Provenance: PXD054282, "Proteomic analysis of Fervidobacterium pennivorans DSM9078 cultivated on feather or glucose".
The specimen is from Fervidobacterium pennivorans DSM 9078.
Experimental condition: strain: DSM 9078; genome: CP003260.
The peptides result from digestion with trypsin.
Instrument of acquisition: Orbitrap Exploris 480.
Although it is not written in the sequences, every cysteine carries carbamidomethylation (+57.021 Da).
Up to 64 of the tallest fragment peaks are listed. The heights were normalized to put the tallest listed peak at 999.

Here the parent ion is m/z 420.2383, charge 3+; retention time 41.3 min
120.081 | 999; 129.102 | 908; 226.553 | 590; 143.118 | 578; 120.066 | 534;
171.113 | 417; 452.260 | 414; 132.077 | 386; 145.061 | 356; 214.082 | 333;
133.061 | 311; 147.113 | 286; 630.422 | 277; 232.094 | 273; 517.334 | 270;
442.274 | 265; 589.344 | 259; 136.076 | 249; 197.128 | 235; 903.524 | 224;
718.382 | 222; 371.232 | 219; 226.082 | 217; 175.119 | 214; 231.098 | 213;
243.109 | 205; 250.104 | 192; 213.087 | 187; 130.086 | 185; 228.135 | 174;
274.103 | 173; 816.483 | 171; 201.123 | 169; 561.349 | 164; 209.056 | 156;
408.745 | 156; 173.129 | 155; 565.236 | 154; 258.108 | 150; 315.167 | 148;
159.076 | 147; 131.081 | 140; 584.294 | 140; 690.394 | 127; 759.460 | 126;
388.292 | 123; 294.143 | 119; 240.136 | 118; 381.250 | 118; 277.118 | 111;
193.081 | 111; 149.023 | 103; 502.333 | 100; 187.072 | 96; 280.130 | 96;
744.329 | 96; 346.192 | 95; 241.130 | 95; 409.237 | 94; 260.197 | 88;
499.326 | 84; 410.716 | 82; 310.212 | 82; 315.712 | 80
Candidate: NQLSGEIEKLK, probability 99%
Chemical formula: C54H95N15O19
Monoisotopic mass: 1257.6929 Da
Precursor error: +0.2 ppm
Matched intensity: 28%
Bonds covered: 9 of 10
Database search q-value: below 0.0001
Protein match: S-layer protein (Ferpe_0779, H9UBK3)
Precursor neutral mass: 1257.693 Da
Assigned peaks:
120.081 | 999 [?]; 129.102 | 908 [y1-H2O]; 226.553 | 590 [?]; 143.118 | 578 [?]; 120.066 | 534 [?];
171.113 | 417 [?]; 452.260 | 414 [y8++]; 132.077 | 386 [?]; 145.061 | 356 [?]; 214.082 | 333 [?];
133.061 | 311 [?]; 147.113 | 286 [y1]; 630.422 | 277 [y5]; 232.094 | 273 [?]; 517.334 | 270 [y4];
442.274 | 265 [?]; 589.344 | 259 [?]; 136.076 | 249 [?]; 197.128 | 235 [?]; 903.524 | 224 [?];
718.382 | 222 [?]; 371.232 | 219 [y6-H2O++]; 226.082 | 217 [b2-NH3]; 175.119 | 214 [?]; 231.098 | 213 [?];
243.109 | 205 [b2]; 250.104 | 192 [?]; 213.087 | 187 [?]; 130.086 | 185 [y1-NH3]; 228.135 | 174 [?];
274.103 | 173 [int. SGE]; 816.483 | 171 [y7]; 201.123 | 169 [?]; 561.349 | 164 [?]; 209.056 | 156 [?];
408.745 | 156 [y7++]; 173.129 | 155 [?]; 565.236 | 154 [?]; 258.108 | 150 [?]; 315.167 | 148 [?];
159.076 | 147 [?]; 131.081 | 140 [?]; 584.294 | 140 [?]; 690.394 | 127 [?]; 759.460 | 126 [y6];
388.292 | 123 [y3]; 294.143 | 119 [?]; 240.136 | 118 [?]; 381.250 | 118 [?]; 277.118 | 111 [?];
193.081 | 111 [?]; 149.023 | 103 [?]; 502.333 | 100 [?]; 187.072 | 96 [?]; 280.130 | 96 [?];
744.329 | 96 [?]; 346.192 | 95 [?]; 241.130 | 95 [?]; 409.237 | 94 [?]; 260.197 | 88 [y2];
499.326 | 84 [y4-H2O]; 410.716 | 82 [?]; 310.212 | 82 [?]; 315.712 | 80 [y5++]